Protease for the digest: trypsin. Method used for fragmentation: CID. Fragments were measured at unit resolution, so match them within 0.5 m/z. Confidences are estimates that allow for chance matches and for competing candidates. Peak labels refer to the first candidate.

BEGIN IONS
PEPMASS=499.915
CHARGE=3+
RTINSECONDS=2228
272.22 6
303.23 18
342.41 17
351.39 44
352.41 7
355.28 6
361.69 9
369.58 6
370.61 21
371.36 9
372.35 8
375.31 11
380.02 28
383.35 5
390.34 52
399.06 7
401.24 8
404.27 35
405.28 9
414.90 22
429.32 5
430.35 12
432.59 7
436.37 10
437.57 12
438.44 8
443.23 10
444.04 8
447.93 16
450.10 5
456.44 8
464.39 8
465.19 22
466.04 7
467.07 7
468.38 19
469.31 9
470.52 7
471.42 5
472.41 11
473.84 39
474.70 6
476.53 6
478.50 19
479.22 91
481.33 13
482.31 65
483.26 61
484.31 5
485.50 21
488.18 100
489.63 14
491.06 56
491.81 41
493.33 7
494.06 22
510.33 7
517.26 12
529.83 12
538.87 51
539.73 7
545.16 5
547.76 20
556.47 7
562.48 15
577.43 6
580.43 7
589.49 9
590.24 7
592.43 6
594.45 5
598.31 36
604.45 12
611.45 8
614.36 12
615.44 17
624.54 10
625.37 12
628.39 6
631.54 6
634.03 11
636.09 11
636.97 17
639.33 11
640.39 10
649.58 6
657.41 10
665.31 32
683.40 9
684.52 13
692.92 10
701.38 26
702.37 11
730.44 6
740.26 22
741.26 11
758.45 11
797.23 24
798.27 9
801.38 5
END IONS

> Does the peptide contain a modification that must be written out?
Negative.

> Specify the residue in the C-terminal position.
Arginine (R)

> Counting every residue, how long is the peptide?
It contains 15 residues.

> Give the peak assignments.
y_3 +AGR: 303.23
y_4 +T: 404.27
y_5 +L: 517.26
y_6 +S: 604.45
y_7 +P: 701.38
y_7++: 351.39
y_8 +G: 758.45
y_8++: 380.02
y_9++ +T: 430.35
y_13++: 624.54
b_5: 510.33
b_6 +E: 639.33
b_7 +T: 740.26
b_8 +G: 797.23
b_9++ +P: 447.93
b_10++ +S: 491.06
b_11++ +L: 547.76
b_12++ +T: 598.31
b_13++ +A: 634.03
b_8-H2O++: 390.34
b_11-H2O++: 538.87
y_4 M+1: 405.28
y_7 M+1: 702.37
b_7 M+1: 741.26
b_8 M+1: 798.27

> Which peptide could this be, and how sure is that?
HISGDETGPSLTAGR
Confidence: almost certain, 99%